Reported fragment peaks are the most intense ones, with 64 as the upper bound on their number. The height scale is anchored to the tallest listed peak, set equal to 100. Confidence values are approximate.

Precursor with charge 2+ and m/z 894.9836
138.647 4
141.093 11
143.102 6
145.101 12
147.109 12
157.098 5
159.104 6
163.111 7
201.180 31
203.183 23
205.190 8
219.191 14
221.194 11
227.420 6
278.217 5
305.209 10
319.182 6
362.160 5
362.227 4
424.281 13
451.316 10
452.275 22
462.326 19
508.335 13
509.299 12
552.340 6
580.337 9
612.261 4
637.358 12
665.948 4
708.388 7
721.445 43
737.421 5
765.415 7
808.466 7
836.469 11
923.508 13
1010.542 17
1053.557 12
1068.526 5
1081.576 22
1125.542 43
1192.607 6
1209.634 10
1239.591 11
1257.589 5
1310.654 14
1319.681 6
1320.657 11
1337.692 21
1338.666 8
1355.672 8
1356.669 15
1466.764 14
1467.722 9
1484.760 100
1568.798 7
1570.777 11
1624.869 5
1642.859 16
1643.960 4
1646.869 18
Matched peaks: y1+ (451.32); y4+ (836.47); y5+ (923.51); y6+ (1010.54); y7+ (1081.58); y8+ (1209.63); y9+ (1337.69); b1+ (452.28); b2+ (580.34); b3+ (708.39); b7+ (1125.54); b8+ (1239.59); b9+ (1338.67); y8-NH3+ (1192.61); y9-H2O+ (1319.68); b9-H2O+ (1320.66); a1+ (424.28); a2+ (552.34); a9+ (1310.65); whole tag (305.21)
Interpretation: [+304.2054]-FQQASSD[+57.0215]NVK[+304.2054]
Confidence: 35%
Not ruled out: anything else - 65%

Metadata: The sample originates from Capra hircus. Proteins were subjected to digestion with trypsin. Instrument for these spectra: Q Exactive HF.